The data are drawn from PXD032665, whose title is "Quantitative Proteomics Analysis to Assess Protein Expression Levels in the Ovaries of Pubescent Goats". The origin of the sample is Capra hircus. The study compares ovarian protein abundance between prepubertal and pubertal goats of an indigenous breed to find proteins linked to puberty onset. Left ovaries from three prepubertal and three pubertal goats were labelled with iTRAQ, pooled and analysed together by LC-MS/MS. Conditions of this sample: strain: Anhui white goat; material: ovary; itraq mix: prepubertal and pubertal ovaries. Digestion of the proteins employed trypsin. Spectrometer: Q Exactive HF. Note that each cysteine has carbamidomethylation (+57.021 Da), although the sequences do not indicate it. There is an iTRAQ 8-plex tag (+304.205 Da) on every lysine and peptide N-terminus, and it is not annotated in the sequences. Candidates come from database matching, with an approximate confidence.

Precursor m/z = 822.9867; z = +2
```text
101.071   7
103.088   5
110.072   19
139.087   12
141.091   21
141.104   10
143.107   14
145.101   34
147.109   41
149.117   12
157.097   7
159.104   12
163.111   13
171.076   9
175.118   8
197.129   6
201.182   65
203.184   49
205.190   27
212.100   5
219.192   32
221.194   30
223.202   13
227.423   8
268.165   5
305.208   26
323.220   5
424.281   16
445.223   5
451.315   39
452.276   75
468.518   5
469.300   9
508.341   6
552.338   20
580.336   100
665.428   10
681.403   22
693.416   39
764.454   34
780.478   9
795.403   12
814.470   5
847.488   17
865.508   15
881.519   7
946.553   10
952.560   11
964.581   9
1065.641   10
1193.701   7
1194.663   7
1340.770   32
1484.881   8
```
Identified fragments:
451.315: y1 +K
681.403: y3 +TE
780.478: y4 +V
881.519: y5 +T
952.560: y6 +A
1193.701: y8 +QI
452.276: b1 +F
580.336: b2 +Q
693.416: b3 +I
764.454: b4 +A
865.508: b5 +T
964.581: b6 +V
1065.641: b7 +T
1194.663: b8 +E
847.488: b5-H2O
946.553: b6-H2O
424.281: a1
552.338: a2
665.428: a3
814.470: p-NH3++
101.071: Q immonium
What it could be: {"FQIATVTEK": "99%"}
Precursor error: -7.3 ppm
Protein match: Proteasome subunit beta (PSMB4, A0A452FAZ1)
Protein's organism: Capra hircus
Order not shown by the fragments: none